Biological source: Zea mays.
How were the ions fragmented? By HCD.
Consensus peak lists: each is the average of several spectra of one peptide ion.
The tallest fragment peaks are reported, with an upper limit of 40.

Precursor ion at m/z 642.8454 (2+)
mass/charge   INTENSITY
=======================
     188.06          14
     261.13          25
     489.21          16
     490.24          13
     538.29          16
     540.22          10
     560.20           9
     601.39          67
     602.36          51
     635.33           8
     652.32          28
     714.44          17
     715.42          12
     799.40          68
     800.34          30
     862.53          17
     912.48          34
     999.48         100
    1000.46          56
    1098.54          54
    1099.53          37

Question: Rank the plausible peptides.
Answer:
1. SVVSLFNDYLK 0.99

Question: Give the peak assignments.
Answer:
ion	m/z
y4	538.29
y5	652.32
y6	799.40
y7	912.48
y8	999.48
y9	1098.54

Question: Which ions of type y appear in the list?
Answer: y4, y5, y6, y7, y8 and y9.

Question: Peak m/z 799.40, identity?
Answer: That's y6 at m/z 799.40, in other words the last 6 residues (FNDYLK), charge 1+.